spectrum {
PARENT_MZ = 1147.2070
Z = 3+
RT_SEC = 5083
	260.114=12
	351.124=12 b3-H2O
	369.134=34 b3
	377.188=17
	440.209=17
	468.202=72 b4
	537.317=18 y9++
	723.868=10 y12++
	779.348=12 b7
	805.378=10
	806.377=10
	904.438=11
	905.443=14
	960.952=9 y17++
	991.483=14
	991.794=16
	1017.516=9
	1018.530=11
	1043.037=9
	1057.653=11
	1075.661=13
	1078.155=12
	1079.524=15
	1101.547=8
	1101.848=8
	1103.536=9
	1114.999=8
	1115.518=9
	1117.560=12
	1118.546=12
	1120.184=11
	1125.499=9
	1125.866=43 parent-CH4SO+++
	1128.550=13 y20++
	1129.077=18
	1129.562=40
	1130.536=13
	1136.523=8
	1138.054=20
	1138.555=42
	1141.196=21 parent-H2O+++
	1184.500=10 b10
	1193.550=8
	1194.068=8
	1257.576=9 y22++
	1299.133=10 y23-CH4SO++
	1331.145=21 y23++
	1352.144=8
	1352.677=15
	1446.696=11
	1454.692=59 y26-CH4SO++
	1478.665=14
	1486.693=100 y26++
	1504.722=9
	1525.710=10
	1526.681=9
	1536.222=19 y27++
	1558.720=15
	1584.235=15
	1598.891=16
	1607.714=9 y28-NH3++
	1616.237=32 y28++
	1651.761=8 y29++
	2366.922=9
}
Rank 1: HAC[Carbamidomethyl]VPVDFEEVHVSSNADEEDIRNAIM[Oxidation]AIR
Reliability: 0.90
Chemical formula: C144H227N43O51S2; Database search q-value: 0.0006

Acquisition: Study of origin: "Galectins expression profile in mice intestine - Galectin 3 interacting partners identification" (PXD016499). Origin (species): Mus musculus. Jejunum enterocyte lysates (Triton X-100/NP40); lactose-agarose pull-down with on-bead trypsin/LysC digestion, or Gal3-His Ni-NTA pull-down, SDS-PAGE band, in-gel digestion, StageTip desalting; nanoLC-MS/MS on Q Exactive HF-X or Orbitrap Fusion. Sample conditions: strain: C57BL/6; material: jejunum enterocytes. Protein cleavage by trypsin. The method of fragmentation was HCD.